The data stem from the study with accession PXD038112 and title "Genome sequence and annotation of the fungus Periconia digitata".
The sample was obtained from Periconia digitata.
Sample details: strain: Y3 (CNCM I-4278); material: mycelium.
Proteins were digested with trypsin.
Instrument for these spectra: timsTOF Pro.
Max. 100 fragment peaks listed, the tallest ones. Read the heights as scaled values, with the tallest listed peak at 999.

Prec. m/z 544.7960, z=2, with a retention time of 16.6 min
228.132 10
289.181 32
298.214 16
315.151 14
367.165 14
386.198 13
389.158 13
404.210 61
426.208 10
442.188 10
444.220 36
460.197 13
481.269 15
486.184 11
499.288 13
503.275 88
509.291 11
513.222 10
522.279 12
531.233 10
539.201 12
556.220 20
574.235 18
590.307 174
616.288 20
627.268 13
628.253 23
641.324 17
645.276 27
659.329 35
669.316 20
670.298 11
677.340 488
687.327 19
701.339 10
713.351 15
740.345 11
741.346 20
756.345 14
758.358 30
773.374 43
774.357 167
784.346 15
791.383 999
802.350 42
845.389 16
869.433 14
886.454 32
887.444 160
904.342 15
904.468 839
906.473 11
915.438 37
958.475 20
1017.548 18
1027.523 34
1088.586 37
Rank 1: ALLNSSVDAAK
Probability: 0.99
PTMs: none
Explained intensity: 84%
Source protein: Oxidoreductase (PDIGIT_LOCUS6066, A0A9W4UE26)
Position in protein: 40-50
Protein's organism: Periconia digitata
Fragment ions: {"289.181": "y3 +AAK", "404.210": "y4 +D", "503.275": "y5 +V", "590.307": "y6 +S", "677.340": "y7 +S", "791.383": "y8 +N", "904.468": "y9 +L", "1017.548": "y10 +L", "298.214": "b3 +ALL", "499.288": "b5 +NS", "386.198": "y4-H2O", "659.329": "y7-H2O", "773.374": "y8-H2O", "774.357": "y8-NH3", "886.454": "y9-H2O", "887.444": "y9-NH3", "444.220": "y9-NH3²⁺", "481.269": "b5-H2O", "1088.586": "precursor", "228.132": "internal-LN"}